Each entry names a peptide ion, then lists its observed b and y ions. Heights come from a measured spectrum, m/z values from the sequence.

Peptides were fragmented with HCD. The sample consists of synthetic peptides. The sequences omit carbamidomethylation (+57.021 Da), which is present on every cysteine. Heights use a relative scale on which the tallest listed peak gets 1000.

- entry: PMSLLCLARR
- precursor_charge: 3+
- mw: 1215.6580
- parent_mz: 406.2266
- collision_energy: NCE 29
peak_mz  Intensity  assignment
175.119  120  y1
229.101  50  b2
316.133  20  b3
338.190  20  y5^2+
394.732  70  y6^2+
402.257  20  y3
451.274  80  y7^2+
494.790  950  y8^2+
515.341  20  y4
560.310  1000  y9^2+
675.372  40  y5
788.456  20  y6

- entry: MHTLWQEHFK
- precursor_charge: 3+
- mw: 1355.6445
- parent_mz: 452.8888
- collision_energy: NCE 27
peak_mz  Intensity  assignment
147.113  230  y1
216.124  70  y3^2+
269.107  1000  b2
280.645  20  y4^2+
294.181  350  y2
335.163  140  b5^2+
344.674  50  y5^2+
370.154  310  b3
399.192  30  b6^2+
431.240  330  y3
437.714  230  y6^2+
483.238  250  b4
494.256  120  y7^2+
532.243  60  b8^2+
544.780  370  y8^2+
560.283  530  y4
605.777  70  b9^2+
613.309  450  y9^2+
669.318  120  b5
688.341  440  y5
797.376  40  b6
874.421  440  y6
926.419  30  b7
987.505  70  y7
1088.552  40  y8

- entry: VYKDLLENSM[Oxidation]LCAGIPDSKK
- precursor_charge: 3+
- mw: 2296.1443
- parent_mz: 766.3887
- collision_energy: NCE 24
peak_mz  Intensity  assignment
147.113  140  y1
263.139  170  b2
287.663  70  y5^2+
362.240  200  y3
391.234  60  b3
488.250  150  y9^2+
506.261  100  b4
544.792  130  y10^2+
574.320  1000  y5
605.295  160  b10^2+
618.310  190  y11^2+
619.345  180  b5
661.837  200  b11^2+
718.847  230  y13^2+
732.429  230  b6
741.852  70  b12^2+
744.425  400  y7
777.371  70  b13^2+
783.369  260  y14^2+
805.881  160  b14^2+
815.462  430  y8
839.911  350  y15^2+
861.472  140  b7
896.453  460  y16^2+
953.966  850  y17^2+
975.493  520  y9
1018.014  810  y18^2+
1088.577  200  y10
1099.545  80  y19^2+
1235.612  140  y11
1322.666  50  b11

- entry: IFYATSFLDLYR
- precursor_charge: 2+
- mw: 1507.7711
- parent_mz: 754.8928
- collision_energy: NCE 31
peak_mz  Intensity  assignment
175.119  140  y1
261.160  840  b2
338.182  90  y2
424.223  280  b3
451.266  210  y3
495.260  60  b4
566.293  160  y4
679.377  220  y5
826.446  320  y6
913.478  550  y7
1014.525  840  y8
1085.563  710  y9
1248.626  1000  y10
1395.694  80  y11

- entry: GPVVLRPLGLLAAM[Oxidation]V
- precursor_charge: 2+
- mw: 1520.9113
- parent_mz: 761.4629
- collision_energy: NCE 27
peak_mz  Intensity  assignment
155.081  80  b2
254.150  150  b3
265.122  1000  y2
336.159  480  y3
353.218  100  b4
407.196  260  y4
466.302  70  b5
501.827  80  b10^2+
520.280  120  y5
558.369  290  b11^2+
593.887  710  b12^2+
622.404  430  b6
629.406  790  b13^2+
633.364  20  y6
634.892  10  y12^2+
690.385  40  y7
702.923  460  b14^2+
832.540  120  b8
889.562  40  b9
900.522  170  y9
1002.646  220  b10
1056.623  110  y10
1115.730  390  b11
1169.708  110  y11
1186.767  400  b12
1257.804  490  b13
1268.776  70  y12

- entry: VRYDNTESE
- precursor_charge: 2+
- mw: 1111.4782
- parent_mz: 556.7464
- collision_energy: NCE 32
peak_mz  Intensity  assignment
148.060  570  y1
235.092  890  y2
256.177  70  b2
364.135  40  y3
534.267  190  b4
648.310  300  b5
749.358  390  b6
878.400  1000  b7
965.432  200  b8

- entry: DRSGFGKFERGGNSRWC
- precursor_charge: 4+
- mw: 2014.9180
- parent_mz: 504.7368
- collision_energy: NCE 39
peak_mz  Intensity  assignment
179.048  160  y1
272.135  50  b2
359.167  40  b3
365.128  40  y2
416.189  390  b4
448.225  40  b8^2+
496.728  100  y8^2+
521.229  20  y3
553.260  10  y14^3+
561.249  190  y9^2+
563.257  110  b5
582.271  20  y15^3+
608.261  40  y4
619.307  20  b11^2+
620.279  230  b6
634.783  1000  y10^2+
647.818  30  b12^2+
698.831  90  y11^2+
704.839  10  b13^2+
722.304  20  y5
727.341  190  y12^2+
748.374  60  b7
779.325  20  y6
836.347  80  y7

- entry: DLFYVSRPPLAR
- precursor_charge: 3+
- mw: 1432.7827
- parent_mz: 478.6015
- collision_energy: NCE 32
peak_mz  Intensity  assignment
175.119  140  y1
229.118  190  b2
277.176  20  y5^2+
355.227  20  y6^2+
376.187  30  b3
398.743  140  y7^2+
448.277  410  y8^2+
456.293  20  y4
529.809  830  y9^2+
553.346  170  y5
603.343  1000  y10^2+

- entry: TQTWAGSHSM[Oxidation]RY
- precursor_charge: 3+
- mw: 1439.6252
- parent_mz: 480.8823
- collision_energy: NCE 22
peak_mz  Intensity  assignment
182.081  20  y1
230.114  250  b2
331.161  30  b3
427.185  40  y7^2+
462.703  110  y8^2+
555.743  190  y9^2+
572.250  20  y4
606.267  1000  y10^2+
670.296  30  y11^2+
853.362  20  y7
924.399  30  y8

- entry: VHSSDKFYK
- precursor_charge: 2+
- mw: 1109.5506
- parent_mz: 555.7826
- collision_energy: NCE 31
peak_mz  Intensity  assignment
147.113  140  y1
237.135  750  b2
310.176  130  y2
324.167  70  b3
457.245  80  y3
482.730  50  b8^2+
506.248  900  y8^2+
526.226  30  b5
585.340  90  y4
654.321  20  b6
787.398  100  y6
801.389  20  b7
874.430  1000  y7
964.452  80  b8
1011.489  30  y8

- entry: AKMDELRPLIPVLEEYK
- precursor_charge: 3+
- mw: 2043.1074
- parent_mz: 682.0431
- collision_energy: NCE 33
peak_mz  Intensity  assignment
147.113  163  y1
200.139  316  b2
310.176  347  y2
331.180  82  b3
422.721  31  b7^2+
439.237  163  y7^2+
446.207  31  b4
471.247  20  b8^2+
527.789  112  b9^2+
575.249  20  b5
584.331  122  b10^2+
632.858  41  b11^2+
678.898  31  y11^2+
681.345  133  y5
735.440  133  y12^2+
738.934  31  b13^2+
780.414  41  y6
799.961  143  y13^2+
803.455  31  b14^2+
844.435  31  b7
857.475  367  y14^2+
867.977  41  b15^2+
877.467  388  y7
922.995  1000  y15^2+
987.042  20  y16^2+
990.551  10  y8
1054.571  41  b9
1167.655  122  b10
1200.688  51  y10
1363.777  10  b12